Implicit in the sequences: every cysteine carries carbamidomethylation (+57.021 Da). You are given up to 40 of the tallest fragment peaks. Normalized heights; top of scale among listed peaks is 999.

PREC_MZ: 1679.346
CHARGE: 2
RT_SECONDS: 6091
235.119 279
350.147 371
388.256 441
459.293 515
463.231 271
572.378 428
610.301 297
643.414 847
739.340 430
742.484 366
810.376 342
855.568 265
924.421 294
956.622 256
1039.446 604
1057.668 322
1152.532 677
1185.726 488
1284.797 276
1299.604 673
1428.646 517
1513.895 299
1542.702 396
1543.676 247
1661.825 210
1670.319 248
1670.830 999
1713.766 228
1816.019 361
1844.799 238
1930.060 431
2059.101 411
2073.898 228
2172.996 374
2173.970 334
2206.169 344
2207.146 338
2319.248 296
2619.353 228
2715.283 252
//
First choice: PHDIFEANDLFENGNMTQVQTTLVALAGLAK
Conf.: 0.99
Modifications: none; Chemical formula: C148H233N39O48S; Share of listed intensity explained: 93%; Backbone bonds with an ion: 24 of 30; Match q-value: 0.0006; Observed mass: 3356.677 Da; Stretches of unproven order: P1-H2, G14-N15, T17-Q18, G28-K31
Ion assignments: 235.12 -> b2, 350.15 -> b3, 388.26 -> y4, 459.29 -> y5, 463.23 -> b4, 572.38 -> y6, 610.30 -> b5, 643.41 -> y7, 739.34 -> b6, 742.48 -> y8, 810.38 -> b7, 855.57 -> y9, 924.42 -> b8, 956.62 -> y10, 1039.45 -> b9, 1057.67 -> y11, 1152.53 -> b10, 1185.73 -> y12, 1284.80 -> y13, 1299.60 -> b11, 1428.65 -> b12, 1513.90 -> y15, 1542.70 -> b13, 1670.32 -> precursor-H2O++, 1670.83 -> precursor-NH3++, 1713.77 -> b15, 1816.02 -> y18, 1844.80 -> b16, 1930.06 -> y19, 2059.10 -> y20, 2073.90 -> b18, 2173.00 -> b19, 2206.17 -> y21, 2319.25 -> y22, 2619.35 -> y25, 2715.28 -> b24

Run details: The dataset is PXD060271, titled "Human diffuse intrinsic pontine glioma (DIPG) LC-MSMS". organism=Homo sapiens. Cleavage enzyme: trypsin. Mass spectrometer: Q Exactive HF. Fragmentation method: HCD.